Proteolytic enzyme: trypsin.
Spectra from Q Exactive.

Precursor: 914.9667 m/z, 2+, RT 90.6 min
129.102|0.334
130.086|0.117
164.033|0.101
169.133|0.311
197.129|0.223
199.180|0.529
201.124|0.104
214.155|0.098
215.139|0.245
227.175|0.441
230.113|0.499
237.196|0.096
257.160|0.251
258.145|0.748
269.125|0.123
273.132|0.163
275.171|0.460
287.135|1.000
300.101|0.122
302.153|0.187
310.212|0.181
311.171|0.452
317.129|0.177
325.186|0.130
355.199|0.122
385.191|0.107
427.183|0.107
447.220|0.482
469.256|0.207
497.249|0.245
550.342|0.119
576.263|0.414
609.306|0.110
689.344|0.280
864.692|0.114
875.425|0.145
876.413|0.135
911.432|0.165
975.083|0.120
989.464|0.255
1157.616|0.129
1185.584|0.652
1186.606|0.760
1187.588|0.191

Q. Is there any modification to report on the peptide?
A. No modification to report.

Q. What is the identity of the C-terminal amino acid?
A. K, lysine.

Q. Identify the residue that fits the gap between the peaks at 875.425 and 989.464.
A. The distance between the peaks is 114.039, which fits the residue mass of asparagine (N), 114.043.

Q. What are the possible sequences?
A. LLTQGMPVNWIEGDQK
Estimated confidence: near certain, 99%

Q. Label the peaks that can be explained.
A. 287.135 (int. TQG); 258.145 (y_2-NH3); 1185.584 (y_10); 199.180 (a_2); 447.220 (y_4); 275.171 (y_2); 311.171 (int. PVN); 227.175 (b_2); 576.263 (y_5); 129.102 (y_1-H2O); 689.344 (y_6); 989.464 (y_8); 257.160 (y_2-H2O); 497.249 (int. PVNW); 310.212 (b_3-H2O); 317.129 (int. QGM); 875.425 (y_7); 269.125 (int. TQG-H2O); 130.086 (y_1-NH3); 385.191 (int. GMPV)

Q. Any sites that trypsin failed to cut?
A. Missed sites: 0.

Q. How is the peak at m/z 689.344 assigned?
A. Assignment for m/z 689.344: y_6, i.e. the last 6 residues (IEGDQK), charge 1+.